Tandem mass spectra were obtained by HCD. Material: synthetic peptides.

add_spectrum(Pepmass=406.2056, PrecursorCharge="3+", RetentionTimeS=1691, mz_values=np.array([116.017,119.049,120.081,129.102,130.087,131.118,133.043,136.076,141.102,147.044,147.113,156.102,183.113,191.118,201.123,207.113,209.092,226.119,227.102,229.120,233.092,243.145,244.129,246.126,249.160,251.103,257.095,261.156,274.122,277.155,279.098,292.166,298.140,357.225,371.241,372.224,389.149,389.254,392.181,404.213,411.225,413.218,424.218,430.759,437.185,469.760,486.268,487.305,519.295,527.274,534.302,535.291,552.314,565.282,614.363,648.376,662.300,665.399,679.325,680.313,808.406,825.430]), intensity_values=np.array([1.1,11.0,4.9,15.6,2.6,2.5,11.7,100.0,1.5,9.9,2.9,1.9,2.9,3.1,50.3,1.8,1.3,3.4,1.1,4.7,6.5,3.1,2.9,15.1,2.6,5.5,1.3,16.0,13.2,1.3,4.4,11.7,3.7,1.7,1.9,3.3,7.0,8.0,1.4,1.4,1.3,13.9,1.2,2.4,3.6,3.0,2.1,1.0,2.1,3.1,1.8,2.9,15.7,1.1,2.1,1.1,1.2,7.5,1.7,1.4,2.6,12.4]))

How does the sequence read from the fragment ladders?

The precursor ion (m/z 406.2056, charge 3+) has a neutral mass of 1215.595 Da.

y ions, from the C-terminus, starting at water plus a proton (19.018):
y1 147.113: +128.095 = K
y2 261.156: +114.043 = N
y3 389.254: +128.098 = K
y4 552.314: +163.060 = Y
y5 665.399: +113.085 = L/I
y6 825.430: +160.031 = C(+57.02)
The last y ion falls 391.17 short of MH+, which corresponds to residues not identified by this step

b ladder as read from the N-terminus, with a proton (1.007) as the base:
b2 279.098: +278.091 = a gap, perhaps D + Y, or F + M, or M + M(+15.99)
b3 392.181: +113.083 = L/I

Partial sequence: [278.091 Da]LC(cam)LYKNK. I and L are not distinguished.

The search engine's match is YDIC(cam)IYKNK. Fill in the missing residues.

YD weighs 278.090, for the gap of 278.091.
The peptide's calculated mass is 1215.596 Da.

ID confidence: 0.99
Labelled peaks: 147.113 -> y1 | 261.156 -> y2 | 389.254 -> y3 | 552.314 -> y4 | 665.399 -> y5 | 825.430 -> y6 | 413.218 -> y6^2 | 469.760 -> y7^2 | 527.274 -> y8^2 | 279.098 -> b2 | 392.181 -> b3 | 129.102 -> y1-H2O | 130.087 -> y1-NH3 | 243.145 -> y2-H2O | 244.129 -> y2-NH3 | 371.241 -> y3-H2O | 372.224 -> y3-NH3 | 534.302 -> y4-H2O | 535.291 -> y4-NH3 | 648.376 -> y5-NH3 | 808.406 -> y6-NH3 | 251.103 -> a2 | 201.123 -> int. DI-CO | 229.120 -> int. DI | 246.126 -> int. IC(cam)-CO | 249.160 -> int. IY-CO | 274.122 -> int. IC(cam) | 277.155 -> int. IY | 292.166 -> int. YK | 389.149 -> int. DIC(cam) | 437.185 -> int. C(cam)IY | 519.295 -> int. IYKN | 565.282 -> int. C(cam)IYK | 133.043 -> immonium C(cam) | 136.076 -> immonium Y